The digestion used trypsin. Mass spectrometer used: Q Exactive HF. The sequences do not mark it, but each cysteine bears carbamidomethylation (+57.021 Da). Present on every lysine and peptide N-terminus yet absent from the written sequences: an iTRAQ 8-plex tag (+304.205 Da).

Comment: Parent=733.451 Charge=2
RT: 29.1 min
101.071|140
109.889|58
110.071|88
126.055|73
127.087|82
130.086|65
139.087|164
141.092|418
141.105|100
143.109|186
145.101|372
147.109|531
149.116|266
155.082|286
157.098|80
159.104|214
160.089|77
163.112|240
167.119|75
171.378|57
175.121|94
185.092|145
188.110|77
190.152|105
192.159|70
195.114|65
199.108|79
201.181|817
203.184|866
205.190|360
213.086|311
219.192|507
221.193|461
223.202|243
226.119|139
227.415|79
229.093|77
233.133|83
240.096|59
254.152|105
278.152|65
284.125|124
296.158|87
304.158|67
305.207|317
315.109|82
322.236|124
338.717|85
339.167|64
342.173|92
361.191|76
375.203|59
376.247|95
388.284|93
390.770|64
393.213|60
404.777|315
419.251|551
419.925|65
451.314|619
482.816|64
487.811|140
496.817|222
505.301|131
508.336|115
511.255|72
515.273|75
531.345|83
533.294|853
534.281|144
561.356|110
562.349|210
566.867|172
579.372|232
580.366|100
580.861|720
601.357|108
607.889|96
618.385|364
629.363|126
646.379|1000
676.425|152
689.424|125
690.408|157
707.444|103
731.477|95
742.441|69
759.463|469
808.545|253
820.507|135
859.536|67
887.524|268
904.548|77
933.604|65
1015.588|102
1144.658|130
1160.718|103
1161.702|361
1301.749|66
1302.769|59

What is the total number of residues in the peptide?
A total of 7 residues.

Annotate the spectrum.
101.071 -> Imm-Q, 419.251 -> b1, 451.314 -> y1, 505.301 -> a2, 533.294 -> b2, 562.349 -> y2-NH3, 579.372 -> y2, 618.385 -> a3, 629.363 -> b3-NH3, 646.379 -> b3, 689.424 -> y3-H2O, 690.408 -> y3-NH3, 707.444 -> y3, 742.441 -> b4-NH3, 759.463 -> b4, 820.507 -> y4, 887.524 -> b5, 933.604 -> y5, 1015.588 -> b6

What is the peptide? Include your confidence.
{"NNLIQQK": "99%"}

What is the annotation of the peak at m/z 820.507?
The m/z 820.507 peak is y4, meaning the last 4 residues (IQQK), charge 1+.